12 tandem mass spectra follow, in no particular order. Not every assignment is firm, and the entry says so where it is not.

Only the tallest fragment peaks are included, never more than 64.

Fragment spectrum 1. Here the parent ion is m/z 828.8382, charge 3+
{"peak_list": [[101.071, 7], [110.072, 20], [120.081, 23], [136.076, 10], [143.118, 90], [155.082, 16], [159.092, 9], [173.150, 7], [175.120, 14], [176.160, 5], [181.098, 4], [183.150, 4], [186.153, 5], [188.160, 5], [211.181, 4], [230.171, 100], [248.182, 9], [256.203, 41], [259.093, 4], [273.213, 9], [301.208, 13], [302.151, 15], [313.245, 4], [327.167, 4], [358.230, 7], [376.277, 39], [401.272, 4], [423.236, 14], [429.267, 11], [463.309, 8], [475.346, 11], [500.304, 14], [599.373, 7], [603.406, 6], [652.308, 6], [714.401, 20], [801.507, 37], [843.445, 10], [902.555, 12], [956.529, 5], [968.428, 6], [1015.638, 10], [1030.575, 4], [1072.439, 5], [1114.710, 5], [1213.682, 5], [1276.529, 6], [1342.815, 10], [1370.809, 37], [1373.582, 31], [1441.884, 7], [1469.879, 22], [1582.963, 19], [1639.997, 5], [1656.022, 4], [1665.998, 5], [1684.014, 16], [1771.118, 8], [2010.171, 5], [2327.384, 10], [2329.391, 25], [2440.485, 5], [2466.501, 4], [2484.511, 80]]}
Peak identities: 101.071 imm(Q) | 230.171 intact tag | 273.213 a1 | 301.208 b1 | 327.167 int PTQ | 358.230 b2 | 376.277 y1 | 401.272 a3 | 429.267 b3 | 475.346 y2 | 500.304 b4 | 599.373 b5 | 603.406 y3 | 714.401 b6 | 801.507 y5 | 843.445 b7 | 902.555 y6 | 956.529 b8 | 1015.638 y7 | 1114.710 y8 | 1342.815 a10 | 1370.809 b10 | 1441.884 a11 | 1469.879 b11 | 1582.963 b12 | 1656.022 a13 | 1665.998 b13-H2O | 1684.014 b13 | 1771.118 y12 | 2010.171 b16 | 2484.511 p
Possible sequences: {"[TMT6plex]-AGAAVDELGK[TMT6plex]VLTPTQVK[TMT6plex]": 0.99}

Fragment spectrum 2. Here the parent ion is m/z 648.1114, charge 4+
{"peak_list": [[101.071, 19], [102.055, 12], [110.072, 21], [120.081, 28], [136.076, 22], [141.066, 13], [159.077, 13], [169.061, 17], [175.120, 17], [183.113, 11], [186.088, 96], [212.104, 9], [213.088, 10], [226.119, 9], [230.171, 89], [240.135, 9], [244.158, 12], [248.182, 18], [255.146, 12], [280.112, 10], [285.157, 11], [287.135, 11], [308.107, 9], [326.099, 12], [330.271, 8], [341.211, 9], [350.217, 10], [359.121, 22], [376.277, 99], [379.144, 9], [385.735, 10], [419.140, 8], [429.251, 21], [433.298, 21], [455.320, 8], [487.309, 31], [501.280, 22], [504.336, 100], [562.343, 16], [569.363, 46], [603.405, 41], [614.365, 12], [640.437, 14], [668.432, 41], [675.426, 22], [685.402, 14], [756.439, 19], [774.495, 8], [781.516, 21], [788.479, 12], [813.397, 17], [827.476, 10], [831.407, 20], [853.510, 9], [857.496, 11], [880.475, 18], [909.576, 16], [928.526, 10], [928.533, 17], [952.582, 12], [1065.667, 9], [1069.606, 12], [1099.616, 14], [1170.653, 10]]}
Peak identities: 101.071 imm(Q) | 102.055 imm(E) | 120.081 imm(F) | 169.061 b2-NH3 | 186.088 b2 | 230.171 intact tag | 244.158 y2-NH3^2 | 285.157 b3 | 287.135 int TGQ | 376.277 y1 | 379.144 int C[Carbamidomethyl]FA | 487.309 y2-NH3 | 501.280 y7-NH3^2 | 504.336 y2 | 569.363 int PNK[TMT6plex] | 603.405 y3 | 668.432 int VPNK[TMT6plex] | 781.516 int PNK[TMT6plex]VI | 788.479 y5 | 853.510 b6 | 909.576 int PNK[TMT6plex]VIQ | 952.582 b7 | 1065.667 b8
Possible sequences: {"ANVPNK[TMT6plex]VIQC[Carbamidomethyl]FAETGQVQK[TMT6plex]": 0.99}

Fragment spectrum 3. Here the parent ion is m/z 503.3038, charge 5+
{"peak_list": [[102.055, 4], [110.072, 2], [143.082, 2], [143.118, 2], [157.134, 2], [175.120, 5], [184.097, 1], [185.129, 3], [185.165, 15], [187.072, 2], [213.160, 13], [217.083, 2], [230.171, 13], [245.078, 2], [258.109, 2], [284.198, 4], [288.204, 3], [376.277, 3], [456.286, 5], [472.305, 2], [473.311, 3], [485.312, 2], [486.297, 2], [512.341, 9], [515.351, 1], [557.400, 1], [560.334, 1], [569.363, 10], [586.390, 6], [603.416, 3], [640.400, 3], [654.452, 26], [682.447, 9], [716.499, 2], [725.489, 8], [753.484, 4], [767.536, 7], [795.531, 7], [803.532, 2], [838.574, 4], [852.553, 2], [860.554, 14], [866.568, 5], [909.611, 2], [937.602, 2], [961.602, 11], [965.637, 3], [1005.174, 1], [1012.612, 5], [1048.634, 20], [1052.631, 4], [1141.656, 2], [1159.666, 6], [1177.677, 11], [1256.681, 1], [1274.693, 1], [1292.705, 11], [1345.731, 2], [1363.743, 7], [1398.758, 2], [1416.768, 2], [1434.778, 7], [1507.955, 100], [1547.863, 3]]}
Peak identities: 102.055 imm(E) | 175.120 y1 | 185.165 a2 | 213.160 b2 | 230.171 intact tag | 258.109 int AAD | 284.198 b3 | 512.341 int PGK[TMT6plex] | 515.351 y2-NH3 | 569.363 int PGK[TMT6plex]G | 586.390 y3-NH3 | 603.416 y3 | 682.447 int PGK[TMT6plex]GI | 716.499 y4 | 767.536 a6 | 795.531 b6 | 803.532 y5 | 852.553 b7 | 860.554 y6 | 961.602 y7 | 965.637 b8 | 1048.634 y8 | 1159.666 y9-H2O | 1177.677 y9 | 1274.693 y10-H2O | 1292.705 y10 | 1345.731 y11-H2O | 1363.743 y11 | 1416.768 y12-H2O | 1434.778 y12 | 1547.863 y13
Possible sequences: {"IVAPGK[TMT6plex]GILAADESTGSIAK[TMT6plex]R": 0.99}

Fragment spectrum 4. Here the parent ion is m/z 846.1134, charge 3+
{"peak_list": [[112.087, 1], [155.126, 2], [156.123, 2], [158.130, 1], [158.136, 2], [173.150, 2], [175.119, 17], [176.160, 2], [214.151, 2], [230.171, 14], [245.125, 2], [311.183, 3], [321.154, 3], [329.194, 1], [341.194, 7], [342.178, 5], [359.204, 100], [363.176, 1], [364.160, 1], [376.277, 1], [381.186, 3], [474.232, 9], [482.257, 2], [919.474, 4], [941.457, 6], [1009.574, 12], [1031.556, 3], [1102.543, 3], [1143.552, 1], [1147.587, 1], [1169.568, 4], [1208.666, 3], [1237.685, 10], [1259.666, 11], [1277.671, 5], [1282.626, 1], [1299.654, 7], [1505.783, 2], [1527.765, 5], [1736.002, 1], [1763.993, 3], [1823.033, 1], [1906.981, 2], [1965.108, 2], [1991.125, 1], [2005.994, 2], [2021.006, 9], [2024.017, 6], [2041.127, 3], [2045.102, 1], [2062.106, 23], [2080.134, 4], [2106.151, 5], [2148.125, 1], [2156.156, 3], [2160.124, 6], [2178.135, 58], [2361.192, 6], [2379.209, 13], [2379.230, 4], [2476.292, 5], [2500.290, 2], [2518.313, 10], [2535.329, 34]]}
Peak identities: 112.087 imm(R-NH3) | 175.119 y1 | 230.171 intact tag | 245.125 y2-NH3 | 341.194 y3-H2O | 342.178 y3-NH3 | 359.204 y3 | 474.232 y4 | 1009.574 b5 | 1259.666 b7 | 1277.671 y9 | 1527.765 y11 | 1736.002 a9 | 1763.993 b9 | 2045.102 b12-H2O | 2160.124 b13-H2O | 2178.135 b13
Possible sequences: {"[TMT6plex]-SGK[TMT6plex]YDLDFK[TMT6plex]SPDDPSR and a sodium ion in place of a proton (+21.982 Da), position not fixed by the fragments": 0.40, "anything else": 0.60}

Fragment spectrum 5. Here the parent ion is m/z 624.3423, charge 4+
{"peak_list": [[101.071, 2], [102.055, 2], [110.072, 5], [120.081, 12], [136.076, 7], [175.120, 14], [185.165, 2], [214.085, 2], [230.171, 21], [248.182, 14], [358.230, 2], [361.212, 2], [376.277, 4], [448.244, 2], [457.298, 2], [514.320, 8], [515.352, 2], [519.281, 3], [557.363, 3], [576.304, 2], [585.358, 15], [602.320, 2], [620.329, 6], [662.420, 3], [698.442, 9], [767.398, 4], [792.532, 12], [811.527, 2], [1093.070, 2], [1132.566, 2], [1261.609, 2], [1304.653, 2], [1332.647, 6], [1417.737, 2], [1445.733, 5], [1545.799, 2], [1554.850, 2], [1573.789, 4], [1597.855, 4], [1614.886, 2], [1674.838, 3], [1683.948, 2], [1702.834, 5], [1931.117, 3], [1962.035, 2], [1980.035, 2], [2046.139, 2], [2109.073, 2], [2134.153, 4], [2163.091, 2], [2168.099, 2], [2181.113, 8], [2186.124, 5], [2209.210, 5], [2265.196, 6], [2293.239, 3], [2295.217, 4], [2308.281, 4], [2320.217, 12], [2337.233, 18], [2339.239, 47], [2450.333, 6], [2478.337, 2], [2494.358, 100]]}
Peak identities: none made
Possible sequences: unassigned

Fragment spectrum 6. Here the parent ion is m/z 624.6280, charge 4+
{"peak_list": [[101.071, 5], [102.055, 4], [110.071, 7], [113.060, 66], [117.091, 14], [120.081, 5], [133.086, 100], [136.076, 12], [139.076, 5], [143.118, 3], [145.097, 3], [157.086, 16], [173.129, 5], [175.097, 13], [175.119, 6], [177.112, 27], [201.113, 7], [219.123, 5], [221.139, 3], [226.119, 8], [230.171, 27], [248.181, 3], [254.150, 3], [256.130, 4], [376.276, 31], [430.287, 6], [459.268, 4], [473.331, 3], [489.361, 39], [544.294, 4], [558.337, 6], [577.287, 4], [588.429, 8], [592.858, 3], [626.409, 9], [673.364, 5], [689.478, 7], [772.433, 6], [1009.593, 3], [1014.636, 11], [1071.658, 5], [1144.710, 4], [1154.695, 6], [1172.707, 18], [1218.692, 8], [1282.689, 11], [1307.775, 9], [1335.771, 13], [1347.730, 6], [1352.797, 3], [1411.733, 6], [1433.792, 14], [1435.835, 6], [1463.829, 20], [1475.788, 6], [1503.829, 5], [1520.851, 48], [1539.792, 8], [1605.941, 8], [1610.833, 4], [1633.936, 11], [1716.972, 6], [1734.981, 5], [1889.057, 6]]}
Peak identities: 101.071 imm(Q) | 102.055 imm(E) | 136.076 imm(Y) | 230.171 intact tag | 376.276 y1 | 489.361 y2 | 544.294 b3 | 588.429 y3 | 689.478 y4 | 1014.636 b5 | 1071.658 b6 | 1144.710 a7 | 1154.695 b7-H2O | 1172.707 b7 | 1307.775 a8 | 1335.771 b8 | 1435.835 a9 | 1463.829 b9 | 1503.829 b10-NH3 | 1520.851 b10 | 1605.941 a11 | 1633.936 b11 | 1716.972 b12-H2O | 1734.981 b12 | 1889.057 b14-H2O
Possible sequences: {"[TMT6plex]-EQGLK[TMT6plex]GTYQGLTATVLK[TMT6plex] via the M+1 peak": 0.99}

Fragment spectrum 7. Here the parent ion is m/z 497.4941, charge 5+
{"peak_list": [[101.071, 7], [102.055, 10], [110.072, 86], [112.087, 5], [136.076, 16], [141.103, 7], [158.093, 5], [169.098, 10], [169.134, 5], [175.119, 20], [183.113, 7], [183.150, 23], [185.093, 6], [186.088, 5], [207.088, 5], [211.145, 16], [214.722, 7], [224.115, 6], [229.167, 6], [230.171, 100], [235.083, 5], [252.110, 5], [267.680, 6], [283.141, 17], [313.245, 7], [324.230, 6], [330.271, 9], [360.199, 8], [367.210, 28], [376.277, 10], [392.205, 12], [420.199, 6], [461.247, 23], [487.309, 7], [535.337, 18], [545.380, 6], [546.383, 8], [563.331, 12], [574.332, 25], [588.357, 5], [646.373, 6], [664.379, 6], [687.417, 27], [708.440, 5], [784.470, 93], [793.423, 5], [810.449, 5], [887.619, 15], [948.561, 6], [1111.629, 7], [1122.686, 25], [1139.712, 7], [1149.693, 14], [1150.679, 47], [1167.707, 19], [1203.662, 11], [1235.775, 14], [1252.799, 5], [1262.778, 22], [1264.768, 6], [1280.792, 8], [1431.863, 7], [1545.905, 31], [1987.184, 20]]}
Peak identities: 101.071 a1 | 102.055 imm(E) | 110.072 imm(H) | 112.087 imm(R-NH3) | 141.103 int PA-CO | 158.093 y1-NH3 | 169.098 int PA | 175.119 y1 | 183.150 int LP-CO | 186.088 int AN | 211.145 int LP | 224.115 int NH-CO | 230.171 intact tag | 252.110 int NH | 283.141 int PAN | 324.230 int PLL | 360.199 y3 | 367.210 b3-NH3 | 420.199 int PANH | 461.247 y4 | 487.309 int EK[TMT6plex] | 563.331 b5-NH3 | 574.332 y5 | 588.357 int TEK[TMT6plex] | 664.379 b6-NH3 | 687.417 y6 | 784.470 y7 | 793.423 b7-NH3 | 810.449 b7 | 1139.712 a8 | 1149.693 b8-H2O | 1150.679 b8-NH3 | 1167.707 b8 | 1203.662 y11 | 1252.799 a9 | 1262.778 b9-H2O | 1280.792 b9 | 1431.863 b11-NH3 | 1545.905 b12-NH3
Possible sequences: {"QVRPVTEK[TMT6plex]LPANHPLLTGQR": 0.90}

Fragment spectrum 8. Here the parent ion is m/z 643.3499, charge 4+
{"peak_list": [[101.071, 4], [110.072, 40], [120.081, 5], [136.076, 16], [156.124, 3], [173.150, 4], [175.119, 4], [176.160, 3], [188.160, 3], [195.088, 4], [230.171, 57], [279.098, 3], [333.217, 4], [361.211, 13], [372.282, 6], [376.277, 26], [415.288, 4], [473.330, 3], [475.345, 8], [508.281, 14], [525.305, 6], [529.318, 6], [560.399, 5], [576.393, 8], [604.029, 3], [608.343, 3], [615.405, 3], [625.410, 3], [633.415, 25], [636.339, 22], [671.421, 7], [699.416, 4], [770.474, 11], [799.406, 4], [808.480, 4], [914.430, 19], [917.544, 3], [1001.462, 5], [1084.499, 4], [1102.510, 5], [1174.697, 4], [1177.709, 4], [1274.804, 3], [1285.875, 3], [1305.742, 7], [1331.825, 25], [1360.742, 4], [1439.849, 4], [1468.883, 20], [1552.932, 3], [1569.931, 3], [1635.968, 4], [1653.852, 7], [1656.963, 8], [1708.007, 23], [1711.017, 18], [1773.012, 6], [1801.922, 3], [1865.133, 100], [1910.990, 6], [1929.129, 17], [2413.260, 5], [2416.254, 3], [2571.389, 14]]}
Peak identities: 101.071 imm(Q) | 110.072 imm(H) | 120.081 imm(F) | 136.076 imm(Y) | 195.088 int HG | 230.171 intact tag | 279.098 int YD | 333.217 a1 | 361.211 b1 | 376.277 y1 | 415.288 int GK[TMT6plex] | 475.345 y2 | 508.281 b2 | 576.393 y3 | 608.343 a3 | 615.405 y4-H2O | 633.415 y4 | 636.339 b3 | 699.416 int HGK[TMT6plex]F | 770.474 y5 | 799.406 b4 | 914.430 b5 | 917.544 y6 | 1001.462 b6 | 1084.499 b7-H2O | 1102.510 b7 | 1274.804 y7 | 1331.825 y8 | 1468.883 y9 | 1569.931 y10 | 1653.852 b10 | 1656.963 y11
Possible sequences: {"[TMT6plex]-MFQYDSTHGK[TMT6plex]FHGTVK[TMT6plex]": 0.99}

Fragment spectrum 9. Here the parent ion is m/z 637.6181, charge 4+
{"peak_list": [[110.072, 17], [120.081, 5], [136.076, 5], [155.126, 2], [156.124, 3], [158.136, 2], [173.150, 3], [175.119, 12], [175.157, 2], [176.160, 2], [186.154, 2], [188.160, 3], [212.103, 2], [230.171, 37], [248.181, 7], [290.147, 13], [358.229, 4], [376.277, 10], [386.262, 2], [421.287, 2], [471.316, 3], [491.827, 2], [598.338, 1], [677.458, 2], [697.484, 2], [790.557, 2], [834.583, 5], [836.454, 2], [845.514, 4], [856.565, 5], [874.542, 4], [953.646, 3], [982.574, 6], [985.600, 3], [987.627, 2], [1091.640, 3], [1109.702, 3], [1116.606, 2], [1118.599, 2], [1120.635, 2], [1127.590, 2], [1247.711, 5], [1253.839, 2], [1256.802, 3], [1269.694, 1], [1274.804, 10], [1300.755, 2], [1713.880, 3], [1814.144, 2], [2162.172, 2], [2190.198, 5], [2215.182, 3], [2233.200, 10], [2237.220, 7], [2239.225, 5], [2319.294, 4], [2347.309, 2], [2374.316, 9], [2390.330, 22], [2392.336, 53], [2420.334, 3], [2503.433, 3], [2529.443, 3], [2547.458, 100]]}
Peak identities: 230.171 intact tag | 376.277 y1 | 834.583 y3 | 874.542 b4 | 987.627 b5 | 1247.711 b7 | 1300.755 y7 | 1713.880 b11 | 2547.458 p
Possible sequences: {"[TMT6plex]-SK[TMT6plex]AELMEISEDK[TMT6plex]TK[TMT6plex] + a sodium ion in place of a proton (+21.982 Da) (site open)": 0.40, "anything else": 0.60}

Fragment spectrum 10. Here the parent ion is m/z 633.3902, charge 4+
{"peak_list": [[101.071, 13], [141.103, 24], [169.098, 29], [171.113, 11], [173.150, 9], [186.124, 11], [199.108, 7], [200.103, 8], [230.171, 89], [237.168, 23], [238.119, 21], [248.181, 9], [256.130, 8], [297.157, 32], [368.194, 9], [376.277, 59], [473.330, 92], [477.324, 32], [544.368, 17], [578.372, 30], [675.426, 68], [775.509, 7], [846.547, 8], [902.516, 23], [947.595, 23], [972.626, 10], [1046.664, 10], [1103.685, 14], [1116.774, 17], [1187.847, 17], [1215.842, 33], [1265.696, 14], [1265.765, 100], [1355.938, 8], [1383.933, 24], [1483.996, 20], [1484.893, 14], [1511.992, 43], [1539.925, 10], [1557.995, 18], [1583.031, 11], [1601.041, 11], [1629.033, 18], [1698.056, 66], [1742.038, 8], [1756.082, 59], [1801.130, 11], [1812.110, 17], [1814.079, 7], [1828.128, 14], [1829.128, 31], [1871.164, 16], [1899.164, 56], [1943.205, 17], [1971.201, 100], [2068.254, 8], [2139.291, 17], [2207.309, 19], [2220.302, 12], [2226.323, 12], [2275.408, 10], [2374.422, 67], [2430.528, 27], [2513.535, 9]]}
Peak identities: 101.071 imm(Q) | 230.171 intact tag | 238.119 int GTP-H2O | 256.130 int GTP | 297.157 int PAQ | 368.194 int PAQA | 376.277 y1 | 477.324 y2 | 578.372 y3 | 675.426 y4 | 1116.774 b4 | 1187.847 a5 | 1215.842 b5 | 1355.938 a7 | 1383.933 b7 | 1483.996 a8 | 1511.992 b8 | 1583.031 b9 | 1698.056 b10
Possible sequences: {"[TMT6plex]-TK[TMT6plex]AK[TMT6plex]VPAQAN[Deamidated]GTPTTK[TMT6plex]": 0.95}

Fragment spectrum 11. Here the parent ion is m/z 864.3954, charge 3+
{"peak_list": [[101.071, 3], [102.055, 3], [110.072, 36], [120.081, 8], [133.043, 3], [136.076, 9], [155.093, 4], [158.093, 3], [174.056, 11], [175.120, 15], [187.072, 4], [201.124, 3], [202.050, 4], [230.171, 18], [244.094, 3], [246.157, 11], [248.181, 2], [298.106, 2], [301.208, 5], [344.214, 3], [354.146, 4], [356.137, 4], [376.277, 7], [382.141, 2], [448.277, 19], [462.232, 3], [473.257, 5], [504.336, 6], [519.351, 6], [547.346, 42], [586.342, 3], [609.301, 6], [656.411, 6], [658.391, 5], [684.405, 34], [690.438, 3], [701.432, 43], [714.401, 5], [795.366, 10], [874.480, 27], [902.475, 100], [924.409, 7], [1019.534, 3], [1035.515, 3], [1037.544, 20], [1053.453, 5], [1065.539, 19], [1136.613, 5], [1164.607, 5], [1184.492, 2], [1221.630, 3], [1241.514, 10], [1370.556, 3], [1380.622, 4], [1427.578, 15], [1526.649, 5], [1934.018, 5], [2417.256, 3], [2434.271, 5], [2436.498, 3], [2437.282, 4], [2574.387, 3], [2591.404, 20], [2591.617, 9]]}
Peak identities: 102.055 imm(E) | 110.072 imm(H) | 120.081 imm(F) | 136.076 imm(Y) | 158.093 y1-NH3 | 175.120 y1 | 187.072 int GE | 230.171 intact tag | 244.094 int GEG | 246.157 y2 | 301.208 b1 | 354.146 int W[Dioxidation]Y-CO | 356.137 int HW[Dioxidation] | 382.141 int W[Dioxidation]Y | 448.277 b2 | 462.232 y4 | 519.351 a3 | 547.346 b3 | 609.301 y5 | 656.411 a4 | 684.405 b4 | 795.366 y7 | 874.480 a5 | 902.475 b5 | 924.409 y8 | 1037.544 a6 | 1053.453 y9 | 1065.539 b6 | 1136.613 a7 | 1164.607 b7 | 1184.492 y10 | 1221.630 b8 | 1241.514 y11 | 1370.556 y12 | 1427.578 y13 | 1526.649 y14
Possible sequences: {"[TMT6plex]-AFVHW[Dioxidation]YVGEGMEEGEFSEAR": 0.90}

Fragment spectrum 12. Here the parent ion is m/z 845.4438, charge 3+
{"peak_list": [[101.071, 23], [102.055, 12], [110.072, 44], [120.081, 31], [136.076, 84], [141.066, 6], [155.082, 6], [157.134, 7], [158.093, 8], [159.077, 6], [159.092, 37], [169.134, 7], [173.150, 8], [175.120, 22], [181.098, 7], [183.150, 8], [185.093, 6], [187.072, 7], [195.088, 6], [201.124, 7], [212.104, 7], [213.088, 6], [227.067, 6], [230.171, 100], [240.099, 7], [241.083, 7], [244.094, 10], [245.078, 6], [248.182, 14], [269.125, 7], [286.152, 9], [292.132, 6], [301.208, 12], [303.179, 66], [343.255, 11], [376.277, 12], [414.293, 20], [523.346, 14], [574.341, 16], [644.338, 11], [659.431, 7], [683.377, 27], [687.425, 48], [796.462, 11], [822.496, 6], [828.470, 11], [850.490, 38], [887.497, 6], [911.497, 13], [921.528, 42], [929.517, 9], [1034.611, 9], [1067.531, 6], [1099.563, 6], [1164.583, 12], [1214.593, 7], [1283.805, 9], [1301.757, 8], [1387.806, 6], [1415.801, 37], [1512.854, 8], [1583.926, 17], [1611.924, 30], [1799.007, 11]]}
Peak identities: 101.071 imm(Q) | 120.081 imm(F) | 136.076 imm(Y) | 230.171 intact tag | 343.255 b1 | 523.346 y2 | 574.341 b4 | 659.431 a5 | 683.377 y3 | 687.425 b5 | 796.462 y4 | 822.496 a6 | 850.490 b6 | 911.497 y5 | 921.528 b7 | 1034.611 b8 | 1099.563 y7 | 1214.593 y8
Possible sequences: {"[TMT6plex]-IGSSLYALGTQDSTDIC[Carbamidomethyl]K[TMT6plex]F": 0.99}

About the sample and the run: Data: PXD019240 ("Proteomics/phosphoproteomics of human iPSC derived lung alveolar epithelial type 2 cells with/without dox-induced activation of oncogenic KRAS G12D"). Taxon: Homo sapiens. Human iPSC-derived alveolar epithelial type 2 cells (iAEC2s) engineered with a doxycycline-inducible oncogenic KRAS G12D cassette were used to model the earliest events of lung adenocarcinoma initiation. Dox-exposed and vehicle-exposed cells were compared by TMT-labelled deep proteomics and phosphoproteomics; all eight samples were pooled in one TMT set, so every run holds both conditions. Protein cleavage by trypsin. The mass spectrometer used for acquisition was Q Exactive HF-X. The software merged each recognised isotope cluster into one peak at charge 1.